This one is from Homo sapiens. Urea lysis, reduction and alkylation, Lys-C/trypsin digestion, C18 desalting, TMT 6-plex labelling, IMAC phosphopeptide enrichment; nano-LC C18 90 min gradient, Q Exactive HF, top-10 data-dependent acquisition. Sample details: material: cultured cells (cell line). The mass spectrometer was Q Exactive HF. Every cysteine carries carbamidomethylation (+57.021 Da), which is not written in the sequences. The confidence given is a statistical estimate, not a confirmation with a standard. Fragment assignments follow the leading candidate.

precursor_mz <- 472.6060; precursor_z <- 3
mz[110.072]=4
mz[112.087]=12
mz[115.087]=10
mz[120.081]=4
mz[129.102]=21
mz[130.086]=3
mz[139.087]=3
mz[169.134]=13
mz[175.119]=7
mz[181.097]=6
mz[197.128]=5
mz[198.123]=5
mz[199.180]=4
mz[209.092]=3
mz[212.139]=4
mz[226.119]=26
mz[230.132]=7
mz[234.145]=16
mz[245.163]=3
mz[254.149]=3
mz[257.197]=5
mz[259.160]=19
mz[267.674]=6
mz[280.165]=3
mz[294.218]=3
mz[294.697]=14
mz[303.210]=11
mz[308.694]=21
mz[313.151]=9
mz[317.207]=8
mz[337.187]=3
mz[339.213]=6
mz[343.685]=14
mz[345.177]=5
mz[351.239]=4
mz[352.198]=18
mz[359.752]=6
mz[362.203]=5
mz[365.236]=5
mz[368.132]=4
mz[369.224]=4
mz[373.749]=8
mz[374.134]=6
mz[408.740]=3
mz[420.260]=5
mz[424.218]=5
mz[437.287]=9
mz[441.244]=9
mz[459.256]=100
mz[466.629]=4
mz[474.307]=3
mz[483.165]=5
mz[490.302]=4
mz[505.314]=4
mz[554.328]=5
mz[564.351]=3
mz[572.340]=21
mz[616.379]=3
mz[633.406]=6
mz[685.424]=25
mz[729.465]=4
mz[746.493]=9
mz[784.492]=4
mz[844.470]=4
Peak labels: b2^2 = 129.102 | y1-NH3 = 130.086 | internal PV-CO = 169.134 | internal PV = 197.128 | internal PQ-CO = 198.123 | internal PQ = 226.119 | y4^2 = 230.132 | y2 = 234.145 | b2 = 257.197 | b5-H3PO4^2 = 267.674 | internal PQS = 313.151 | b6-H3PO4^2 = 317.207 | y3-NH3 = 345.177 | y3 = 362.203 | b7-H3PO4^2 = 373.749 | b4-H3PO4 = 437.287 | y4-H2O = 441.244 | y4 = 459.256 | y5-H2O = 554.328 | y5 = 572.340 | b6-H3PO4 = 633.406 | y6 = 685.424 | b7-H3PO4 = 746.493 | y7 = 784.492 | b7 = 844.470
Candidates:
- KKPT(+79.97)PVLLPQSK (prob. 0.99)
Explained intensity: 57%
Bonds covered: 7 of 11
Protein: Translocation protein SEC63 homolog (SEC63, Q9UGP8)
Order not fixed by the main ion series: P3-P5, S11-K12